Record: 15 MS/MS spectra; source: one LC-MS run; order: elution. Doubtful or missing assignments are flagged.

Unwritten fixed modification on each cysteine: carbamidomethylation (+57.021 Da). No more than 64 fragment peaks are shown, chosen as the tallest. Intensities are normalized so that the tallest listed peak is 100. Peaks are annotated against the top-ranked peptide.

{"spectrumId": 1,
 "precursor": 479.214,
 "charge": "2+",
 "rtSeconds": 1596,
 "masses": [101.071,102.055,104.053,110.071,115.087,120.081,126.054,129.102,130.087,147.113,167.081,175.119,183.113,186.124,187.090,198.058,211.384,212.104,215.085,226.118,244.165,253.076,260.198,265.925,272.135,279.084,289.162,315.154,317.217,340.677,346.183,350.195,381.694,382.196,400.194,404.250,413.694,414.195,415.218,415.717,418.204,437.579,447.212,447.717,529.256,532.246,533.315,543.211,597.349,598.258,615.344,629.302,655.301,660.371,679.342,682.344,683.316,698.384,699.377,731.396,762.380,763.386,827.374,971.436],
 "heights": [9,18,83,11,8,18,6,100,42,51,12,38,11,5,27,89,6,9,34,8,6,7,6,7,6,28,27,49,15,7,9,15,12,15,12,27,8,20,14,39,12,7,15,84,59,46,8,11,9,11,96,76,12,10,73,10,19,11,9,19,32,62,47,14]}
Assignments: {"imm Q": 101.071, "imm M": 104.053, "y1-H2O": 129.102, "y1-NH3": 130.087, "y1": 147.113, "b2-CH4SO": 215.085, "y2": 260.198, "b2": 279.084, "y3": 317.217, "y7-CH4SO++": 381.694, "y4": 404.250, "y7++": 413.694, "p-CH4SO++": 447.212, "y6-CH4SO": 615.344, "y6": 679.342, "y7-CH4SO": 762.380}
Putative peptide: MM(ox)M(ox)QSGLK
Estimated probability: 70%
Competing matches: M(ox)MM(ox)QSGLK (confidence 25%)
Organism: Drosophila melanogaster

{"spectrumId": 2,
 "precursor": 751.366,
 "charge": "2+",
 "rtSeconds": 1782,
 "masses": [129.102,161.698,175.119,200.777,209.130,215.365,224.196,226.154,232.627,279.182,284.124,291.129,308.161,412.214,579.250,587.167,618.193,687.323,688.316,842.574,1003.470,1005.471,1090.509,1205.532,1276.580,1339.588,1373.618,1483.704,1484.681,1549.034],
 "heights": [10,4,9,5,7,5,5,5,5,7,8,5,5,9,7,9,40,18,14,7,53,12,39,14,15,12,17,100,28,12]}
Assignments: {"y1": 175.119, "b2-NH3": 209.130, "b2": 226.154, "b3-H2O": 279.182, "int PAD": 284.124, "b4": 412.214, "y13++": 687.323, "y9": 1003.470, "y10": 1090.509, "y11": 1205.532, "y12": 1276.580, "y13": 1373.618}
Putative peptide: KPADSPSSNSLNER
Estimated probability: 90%
Theoretical neutral mass: 1500.7168 Da
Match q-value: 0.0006
Organism: Drosophila melanogaster

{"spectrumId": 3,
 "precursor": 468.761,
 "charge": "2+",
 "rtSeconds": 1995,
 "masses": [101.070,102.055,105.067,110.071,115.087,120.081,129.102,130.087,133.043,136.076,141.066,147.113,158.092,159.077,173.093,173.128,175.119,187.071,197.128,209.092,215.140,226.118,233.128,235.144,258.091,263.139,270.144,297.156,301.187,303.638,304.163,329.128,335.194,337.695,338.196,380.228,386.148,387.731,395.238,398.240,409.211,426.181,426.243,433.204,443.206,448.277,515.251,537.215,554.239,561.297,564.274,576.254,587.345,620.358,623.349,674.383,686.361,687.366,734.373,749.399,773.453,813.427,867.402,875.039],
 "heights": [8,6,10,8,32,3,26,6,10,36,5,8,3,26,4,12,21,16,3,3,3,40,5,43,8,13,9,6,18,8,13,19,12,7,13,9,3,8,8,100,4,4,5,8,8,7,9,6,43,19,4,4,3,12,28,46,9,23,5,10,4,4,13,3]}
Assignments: {"imm E": 102.055, "imm Y": 136.076, "y1-NH3": 158.092, "y1": 175.119, "a2": 235.144, "b2": 263.139, "y2": 304.163, "y5++": 337.695, "y3": 433.204, "y4": 561.297, "y5": 674.383, "y6": 773.453}
Putative peptide: YVLKEER
Estimated probability: 99%
Theoretical neutral mass: 935.5076 Da
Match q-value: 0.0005
Likely interfering peptide: APCPQPQPQPPGK (3+, m/z 467.90): y1 147.113, y3 301.187, b3 329.128, y4 398.240, b4 426.181, b5 554.239, y6 623.349

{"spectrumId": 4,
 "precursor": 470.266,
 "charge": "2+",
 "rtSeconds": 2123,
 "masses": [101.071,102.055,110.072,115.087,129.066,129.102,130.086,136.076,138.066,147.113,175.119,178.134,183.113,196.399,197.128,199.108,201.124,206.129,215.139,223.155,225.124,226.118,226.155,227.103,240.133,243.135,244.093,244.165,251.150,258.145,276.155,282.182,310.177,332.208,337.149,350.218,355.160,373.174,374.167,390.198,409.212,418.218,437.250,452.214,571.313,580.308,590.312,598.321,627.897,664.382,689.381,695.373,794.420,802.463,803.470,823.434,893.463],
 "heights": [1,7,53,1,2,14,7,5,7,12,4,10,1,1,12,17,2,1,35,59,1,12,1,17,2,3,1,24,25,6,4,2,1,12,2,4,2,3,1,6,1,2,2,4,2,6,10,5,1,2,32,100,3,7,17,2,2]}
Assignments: {"imm E": 102.055, "imm H": 110.072, "y1-H2O": 129.102, "y1-NH3": 130.086, "y1": 147.113, "int SL-H2O": 183.113, "int SL": 201.124, "a2": 223.155, "int NE": 244.093, "b2": 251.150, "y2-H2O": 258.145, "y2": 276.155, "b3-H2O": 332.208, "b3": 350.218, "y3-NH3": 373.174, "y3": 390.198, "b4": 437.250, "y5": 590.312, "b6": 664.382, "y6": 689.381, "y7": 802.463}
Putative peptide: HIVSLNEK
Estimated probability: 99%
Theoretical neutral mass: 938.5185 Da
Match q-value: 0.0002
Organism: Drosophila melanogaster

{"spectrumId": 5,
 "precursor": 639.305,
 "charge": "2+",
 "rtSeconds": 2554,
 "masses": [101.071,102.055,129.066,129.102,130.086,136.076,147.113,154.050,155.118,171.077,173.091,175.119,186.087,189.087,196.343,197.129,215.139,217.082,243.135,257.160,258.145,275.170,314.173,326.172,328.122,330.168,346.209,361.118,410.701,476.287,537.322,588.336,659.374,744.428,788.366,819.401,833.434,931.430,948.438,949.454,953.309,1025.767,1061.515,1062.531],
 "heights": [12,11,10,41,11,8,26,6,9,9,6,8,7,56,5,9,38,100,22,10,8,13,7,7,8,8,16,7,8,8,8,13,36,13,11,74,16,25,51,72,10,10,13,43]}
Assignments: {"imm Q": 101.071, "imm E": 102.055, "y1-H2O": 129.102, "y1-NH3": 130.086, "y1": 147.113, "a2": 189.087, "int EI-CO": 215.139, "b2": 217.082, "int EI": 243.135, "y2-H2O": 257.160, "y2-NH3": 258.145, "y2": 275.170, "int AEL": 314.173, "b3": 330.168, "y3": 346.209, "int ECA": 361.118, "y5": 588.336, "y6": 659.374, "y7": 819.401, "y8-NH3": 931.430, "y8": 948.438}
Putative peptide: SEIECAELAQK
Estimated probability: 99%
Theoretical neutral mass: 1276.5969 Da
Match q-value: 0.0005

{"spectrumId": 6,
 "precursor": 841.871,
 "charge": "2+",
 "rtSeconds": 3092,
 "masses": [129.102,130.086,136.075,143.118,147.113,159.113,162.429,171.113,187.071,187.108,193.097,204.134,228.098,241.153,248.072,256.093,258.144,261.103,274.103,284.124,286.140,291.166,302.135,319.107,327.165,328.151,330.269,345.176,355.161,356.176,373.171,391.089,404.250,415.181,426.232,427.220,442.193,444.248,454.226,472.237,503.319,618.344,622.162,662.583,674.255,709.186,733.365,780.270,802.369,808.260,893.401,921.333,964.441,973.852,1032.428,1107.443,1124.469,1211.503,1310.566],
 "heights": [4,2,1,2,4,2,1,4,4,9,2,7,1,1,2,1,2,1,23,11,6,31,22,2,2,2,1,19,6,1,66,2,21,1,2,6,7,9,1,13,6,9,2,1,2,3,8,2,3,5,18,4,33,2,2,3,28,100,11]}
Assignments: {"y1-H2O": 129.102, "y1-NH3": 130.086, "int AV-CO": 143.118, "y1": 147.113, "a2": 159.113, "int AV": 171.113, "int DA": 187.071, "b2": 187.108, "y2": 204.134, "int SDA-H2O": 256.093, "int AVS": 258.144, "int SDA": 274.103, "b3-H2O": 284.124, "int DAV": 286.140, "y3": 291.166, "b3": 302.135, "int SCA": 319.107, "a4": 345.176, "b4-H2O": 355.161, "b4": 373.171, "int CDD": 391.089, "y4": 404.250, "a5": 444.248, "b5-H2O": 454.226, "b5": 472.237, "y5": 503.319, "y6": 618.344, "y7": 733.365, "y8": 893.401, "y9": 964.441, "y10-NH3": 1107.443, "y10": 1124.469, "y11": 1211.503, "y12": 1310.566}
Putative peptide: VSDAVSCACDDVISGK
Estimated probability: 99%
Theoretical neutral mass: 1681.7287 Da
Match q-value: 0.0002
Organism: Drosophila melanogaster

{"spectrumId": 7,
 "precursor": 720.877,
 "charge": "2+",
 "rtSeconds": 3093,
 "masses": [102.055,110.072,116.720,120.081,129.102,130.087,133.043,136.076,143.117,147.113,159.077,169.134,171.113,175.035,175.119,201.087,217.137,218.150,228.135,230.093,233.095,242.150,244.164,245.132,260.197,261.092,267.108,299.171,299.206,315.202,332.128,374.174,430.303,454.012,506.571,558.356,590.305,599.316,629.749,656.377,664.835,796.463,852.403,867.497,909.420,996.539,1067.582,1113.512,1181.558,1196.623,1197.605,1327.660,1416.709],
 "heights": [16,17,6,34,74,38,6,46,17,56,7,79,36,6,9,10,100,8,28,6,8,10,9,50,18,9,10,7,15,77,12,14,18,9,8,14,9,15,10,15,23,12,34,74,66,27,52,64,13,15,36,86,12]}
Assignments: {"imm E": 102.055, "imm H": 110.072, "y1-H2O": 129.102, "y1-NH3": 130.087, "int GL-CO": 143.117, "y1": 147.113, "int GL": 171.113, "int EA": 201.087, "a2": 217.137, "int ME-CO": 233.095, "b2": 245.132, "y2": 260.197, "int ME": 261.092, "int QGL": 299.171, "int MEA": 332.128, "b3": 374.174, "y4": 430.303, "y5": 558.356, "y11-NH3++": 590.305, "y7": 796.463, "y8": 867.497, "y9": 996.539, "y10": 1067.582, "b11": 1181.558, "y11": 1196.623, "y12": 1327.660}
Putative peptide: LMEAEATHQGLLK
Estimated probability: 99%
Theoretical neutral mass: 1439.7442 Da
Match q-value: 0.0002

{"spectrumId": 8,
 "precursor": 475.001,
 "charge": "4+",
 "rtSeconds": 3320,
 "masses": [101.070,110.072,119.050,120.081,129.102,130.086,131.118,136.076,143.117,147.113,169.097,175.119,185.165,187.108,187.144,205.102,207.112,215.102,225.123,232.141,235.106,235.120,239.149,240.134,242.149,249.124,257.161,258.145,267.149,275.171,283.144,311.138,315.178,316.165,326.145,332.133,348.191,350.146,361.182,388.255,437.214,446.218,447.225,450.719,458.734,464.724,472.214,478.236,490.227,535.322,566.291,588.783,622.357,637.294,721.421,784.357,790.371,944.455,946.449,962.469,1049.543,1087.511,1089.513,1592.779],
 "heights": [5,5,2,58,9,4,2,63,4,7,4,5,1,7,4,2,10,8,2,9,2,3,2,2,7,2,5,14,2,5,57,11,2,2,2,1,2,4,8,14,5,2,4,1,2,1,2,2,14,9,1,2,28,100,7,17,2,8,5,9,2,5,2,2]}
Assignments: {"imm Q": 101.070, "imm H": 110.072, "imm F": 120.081, "y1-H2O": 129.102, "y1-NH3": 130.086, "y1": 147.113, "a2": 187.108, "b2": 215.102, "y2-H2O": 257.161, "y2-NH3": 258.145, "y2": 275.171, "int SFL": 348.191, "int DPH": 350.146, "y3": 388.255, "int PHDK": 478.236, "y4": 535.322, "b11++": 588.783, "y5": 622.357, "y6": 721.421, "b10-H2O": 1087.511}
Putative peptide: VDPHDKPSQTAVSFLQK
Estimated probability: 90%
Theoretical neutral mass: 1895.9741 Da
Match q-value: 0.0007
Likely interfering peptide: YFFEEGR (2+, m/z 474.22): y1 175.119, y2 232.141, b2 311.138, y3 361.182, y4 490.227, y5 637.294, y6 784.357

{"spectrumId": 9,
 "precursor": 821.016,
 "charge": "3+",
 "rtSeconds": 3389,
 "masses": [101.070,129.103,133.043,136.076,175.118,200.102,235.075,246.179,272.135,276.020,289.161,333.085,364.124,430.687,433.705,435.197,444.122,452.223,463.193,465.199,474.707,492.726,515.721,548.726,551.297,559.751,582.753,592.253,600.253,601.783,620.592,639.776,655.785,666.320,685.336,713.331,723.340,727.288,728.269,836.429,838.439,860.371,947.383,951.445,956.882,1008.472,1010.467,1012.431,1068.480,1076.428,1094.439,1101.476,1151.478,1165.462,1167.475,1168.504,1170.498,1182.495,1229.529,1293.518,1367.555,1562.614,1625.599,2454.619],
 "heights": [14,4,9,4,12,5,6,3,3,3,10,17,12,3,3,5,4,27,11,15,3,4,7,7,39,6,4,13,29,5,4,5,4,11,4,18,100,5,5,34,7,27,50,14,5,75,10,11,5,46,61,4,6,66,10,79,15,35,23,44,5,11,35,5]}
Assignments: {"imm Q": 101.070, "imm C(cam)": 133.043, "imm Y": 136.076, "y1": 175.118, "int AQ": 200.102, "int M(ox)S": 235.075, "y2-NH3": 272.135, "y2": 289.161, "int CGD": 333.085, "b3": 364.124, "b7++": 430.687, "y3-NH3": 435.197, "y3": 452.223, "b4": 463.193, "b8-H2O++": 465.199, "y4": 551.297, "b5": 600.253, "y11-H2O++": 639.776, "y5": 666.320, "a6": 685.336, "b6": 713.331, "y6": 723.340, "b12++": 727.288, "y7": 836.429, "b7": 860.371, "y8": 951.445, "y9": 1008.472, "b9-H2O": 1076.428, "b9": 1094.439, "b10-CH4SO": 1101.476, "y10-NH3": 1151.478, "b10": 1165.462, "y10": 1168.504, "b11-CH4SO": 1229.529, "b11": 1293.518, "b14": 1625.599}
Putative peptide: (pyro)-QDHVHIM(ox)SM(ox)AQCGDLGDVYNR
Estimated probability: 99%
Theoretical neutral mass: 2460.0257 Da
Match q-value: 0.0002
Organism: Drosophila melanogaster

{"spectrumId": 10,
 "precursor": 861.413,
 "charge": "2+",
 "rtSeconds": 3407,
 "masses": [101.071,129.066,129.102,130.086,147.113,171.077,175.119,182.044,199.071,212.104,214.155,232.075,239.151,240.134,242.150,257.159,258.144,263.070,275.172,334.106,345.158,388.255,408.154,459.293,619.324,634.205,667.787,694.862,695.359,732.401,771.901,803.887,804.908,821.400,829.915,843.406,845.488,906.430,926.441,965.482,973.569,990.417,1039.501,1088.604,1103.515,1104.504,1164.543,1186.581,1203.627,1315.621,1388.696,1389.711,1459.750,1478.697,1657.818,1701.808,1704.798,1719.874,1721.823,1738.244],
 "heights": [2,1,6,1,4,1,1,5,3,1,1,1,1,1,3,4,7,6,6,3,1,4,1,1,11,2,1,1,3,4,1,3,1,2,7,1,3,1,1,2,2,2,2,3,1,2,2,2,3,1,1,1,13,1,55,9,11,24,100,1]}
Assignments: {"imm Q": 101.071, "y1-H2O": 129.102, "y1-NH3": 130.086, "y1": 147.113, "b2-CH4SO": 199.071, "y2-H2O": 257.159, "y2-NH3": 258.144, "b2": 263.070, "y2": 275.172, "b3": 334.106, "int ICA": 345.158, "y3": 388.255, "y4": 459.293, "y5": 619.324, "b6": 634.205, "b12++": 667.787, "y12++": 694.862, "y6": 732.401, "y14-CH4SO++": 771.901, "y14++": 803.887, "y7": 845.488, "y8": 973.569, "b9": 990.417, "b10-CH4SO": 1039.501, "y9": 1088.604, "b10": 1103.515, "y10": 1203.627, "y12": 1388.696, "y12 isotope": 1389.711, "y13": 1459.750, "p": 1721.823}
Putative peptide: DM(ox)AGQDDKLICALQK
Estimated probability: 99%
Theoretical neutral mass: 1720.8124 Da
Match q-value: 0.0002

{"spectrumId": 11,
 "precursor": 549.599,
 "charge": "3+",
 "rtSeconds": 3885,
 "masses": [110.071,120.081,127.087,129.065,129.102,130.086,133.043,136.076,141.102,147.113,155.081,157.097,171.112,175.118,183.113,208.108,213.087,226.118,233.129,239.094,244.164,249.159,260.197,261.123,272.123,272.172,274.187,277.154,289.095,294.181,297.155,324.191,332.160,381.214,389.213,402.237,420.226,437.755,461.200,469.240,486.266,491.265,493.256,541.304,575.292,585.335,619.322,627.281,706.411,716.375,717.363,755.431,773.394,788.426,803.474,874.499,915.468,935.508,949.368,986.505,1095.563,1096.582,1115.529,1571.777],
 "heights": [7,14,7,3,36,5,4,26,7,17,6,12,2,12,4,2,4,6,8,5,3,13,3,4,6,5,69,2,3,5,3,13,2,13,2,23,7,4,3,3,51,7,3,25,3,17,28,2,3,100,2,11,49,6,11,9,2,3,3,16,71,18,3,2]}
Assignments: {"a2": 129.102, "imm C(cam)": 133.043, "imm Y": 136.076, "b2": 157.097, "y1": 175.118, "b3": 272.123, "y2": 274.187, "int PYA": 332.160, "y3": 389.213, "int PYAE": 461.200, "y4-NH3": 469.240, "y4": 486.266, "y5": 585.335, "y7": 755.431, "y8": 915.468, "b9": 949.368}
Putative peptide: GVDPYAECGIVPDVR
Estimated probability: 98%
Theoretical neutral mass: 1645.7770 Da
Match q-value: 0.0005

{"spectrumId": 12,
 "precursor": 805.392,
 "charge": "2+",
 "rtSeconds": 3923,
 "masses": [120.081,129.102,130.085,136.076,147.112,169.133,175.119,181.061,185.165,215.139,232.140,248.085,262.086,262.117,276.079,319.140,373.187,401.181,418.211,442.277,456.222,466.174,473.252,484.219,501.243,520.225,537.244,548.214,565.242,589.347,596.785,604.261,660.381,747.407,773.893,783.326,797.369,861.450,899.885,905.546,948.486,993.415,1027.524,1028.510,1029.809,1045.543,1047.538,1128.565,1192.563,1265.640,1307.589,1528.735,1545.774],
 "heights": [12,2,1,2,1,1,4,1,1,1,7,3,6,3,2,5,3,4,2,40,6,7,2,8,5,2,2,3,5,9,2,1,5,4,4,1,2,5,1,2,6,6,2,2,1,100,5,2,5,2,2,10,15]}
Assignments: {"imm F": 120.081, "a2": 129.102, "y1": 175.119, "y2": 232.140, "int NM(ox)": 262.086, "int FN": 262.117, "int GFN": 319.140, "b4-NH3": 401.181, "b4": 418.211, "y4": 442.277, "int GFNM(ox)": 466.174, "b5-CH4SO": 501.243, "a5": 537.244, "b5-NH3": 548.214, "b5": 565.242, "y5": 589.347, "y11++": 596.785, "y6": 660.381, "y7": 747.407, "y8": 861.450, "y9": 948.486, "y10-H2O": 1027.524, "y10-NH3": 1028.510, "y10": 1045.543, "y11": 1192.563}
Putative peptide: VGFNM(ox)PSNSAFPLGR
Estimated probability: 99%
Theoretical neutral mass: 1608.7719 Da
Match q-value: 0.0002

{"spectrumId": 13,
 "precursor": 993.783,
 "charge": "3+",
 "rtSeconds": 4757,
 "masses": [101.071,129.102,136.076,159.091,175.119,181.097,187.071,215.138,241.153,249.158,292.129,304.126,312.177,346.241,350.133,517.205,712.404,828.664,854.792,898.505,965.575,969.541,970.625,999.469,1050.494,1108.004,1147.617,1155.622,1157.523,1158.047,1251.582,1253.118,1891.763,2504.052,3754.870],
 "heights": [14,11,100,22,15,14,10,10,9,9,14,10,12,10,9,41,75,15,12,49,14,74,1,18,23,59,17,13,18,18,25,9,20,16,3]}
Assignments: {"imm Q": 101.071, "imm Y": 136.076, "imm W": 159.091, "y1": 175.119, "b2": 187.071, "int YQ": 292.129, "y2": 312.177, "b3": 350.133, "b5-H2O": 517.205, "y6": 712.404, "y8": 898.505, "y9": 969.541, "y19++": 1050.494, "y20++": 1108.004, "y10": 1155.622, "y23++": 1251.582}
Putative peptide: EGYQGMVDGGDCIQEANWASVSSIIHR
Estimated probability: 90%
Theoretical neutral mass: 2978.3287 Da
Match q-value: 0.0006

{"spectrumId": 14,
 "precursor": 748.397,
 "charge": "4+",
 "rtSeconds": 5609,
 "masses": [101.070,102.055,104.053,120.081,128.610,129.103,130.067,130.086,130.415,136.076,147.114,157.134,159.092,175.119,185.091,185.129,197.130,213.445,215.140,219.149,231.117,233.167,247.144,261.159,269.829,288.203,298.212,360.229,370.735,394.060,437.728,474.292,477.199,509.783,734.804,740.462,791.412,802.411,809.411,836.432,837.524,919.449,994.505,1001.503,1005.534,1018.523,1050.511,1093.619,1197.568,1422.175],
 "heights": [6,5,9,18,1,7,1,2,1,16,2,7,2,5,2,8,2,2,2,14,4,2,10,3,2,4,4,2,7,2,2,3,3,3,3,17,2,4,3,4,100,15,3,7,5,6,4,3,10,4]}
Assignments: {"imm Q": 101.070, "imm E": 102.055, "imm M": 104.053, "imm F": 120.081, "imm Y": 136.076, "y1": 175.119, "a2": 219.149, "int IF-CO": 233.167, "b2": 247.144, "int IF": 261.159, "y2": 288.203, "b3": 360.229, "y6++": 370.735, "y8-H2O++": 474.292, "int FVDD": 477.199, "y6": 740.462, "b14-NH3++": 802.411, "b7": 836.432, "y7": 837.524, "y10": 1093.619}
Putative peptide: FVIFVDDVSMPLKENYGAQPPIELLR
Estimated probability: 90%
Theoretical neutral mass: 2989.5623 Da
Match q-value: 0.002
Organism: Drosophila melanogaster

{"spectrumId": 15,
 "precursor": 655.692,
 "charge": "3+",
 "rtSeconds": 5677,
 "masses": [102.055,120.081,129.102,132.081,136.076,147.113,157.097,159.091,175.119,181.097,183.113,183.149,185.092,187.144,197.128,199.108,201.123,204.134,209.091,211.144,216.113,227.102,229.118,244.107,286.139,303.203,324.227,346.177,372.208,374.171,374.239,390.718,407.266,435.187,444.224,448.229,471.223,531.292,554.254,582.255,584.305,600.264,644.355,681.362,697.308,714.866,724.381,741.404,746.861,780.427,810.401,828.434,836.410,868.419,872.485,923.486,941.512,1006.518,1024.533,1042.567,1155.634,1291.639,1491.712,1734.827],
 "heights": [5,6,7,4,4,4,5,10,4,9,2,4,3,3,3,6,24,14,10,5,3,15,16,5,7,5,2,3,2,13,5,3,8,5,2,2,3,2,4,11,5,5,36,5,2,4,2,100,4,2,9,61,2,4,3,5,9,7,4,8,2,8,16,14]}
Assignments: {"a1": 102.055, "imm F": 120.081, "int SP-CO": 157.097, "imm W": 159.091, "y1": 175.119, "int IS-H2O": 183.113, "int PI-CO": 183.149, "int SP": 185.092, "int PV": 197.128, "a2": 199.108, "int IS": 201.123, "b2-H2O": 209.091, "int PI": 211.144, "b2": 227.102, "int PIL": 324.227, "int PEF": 374.171, "b4-H2O": 435.187, "y3": 448.229, "int PPEF": 471.223, "b5-H2O": 582.255, "int PEFPI": 584.305, "b5": 600.264, "y5": 644.355, "int PPEFPI": 681.362, "y6-NH3": 724.381, "y6": 741.404, "b7": 810.401, "y7": 828.434, "b8": 923.486, "y8": 941.512, "b9-H2O": 1006.518, "b9": 1024.533, "y9": 1042.567}
Putative peptide: EPPEFPILTISPPVSWR
Estimated probability: 90%
Theoretical neutral mass: 1964.0407 Da
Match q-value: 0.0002
Organism: Drosophila melanogaster
Likely interfering peptide: VEGWAESQSM(ox)HAFLAVGK (3+, m/z 654.98): y1 147.113, y2 204.134, b2 229.118, b3 286.139, y3 303.203, y4 374.239, y12 1291.639, y16 1734.827

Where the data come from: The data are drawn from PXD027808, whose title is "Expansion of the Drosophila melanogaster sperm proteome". The analysed material came from Drosophila melanogaster. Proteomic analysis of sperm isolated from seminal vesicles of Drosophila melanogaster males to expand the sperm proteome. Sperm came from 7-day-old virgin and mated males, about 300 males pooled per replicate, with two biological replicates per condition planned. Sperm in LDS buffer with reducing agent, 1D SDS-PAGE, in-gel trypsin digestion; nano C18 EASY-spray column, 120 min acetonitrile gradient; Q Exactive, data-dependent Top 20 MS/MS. The peptides result from digestion with trypsin. The mass spectrometer was Q Exactive.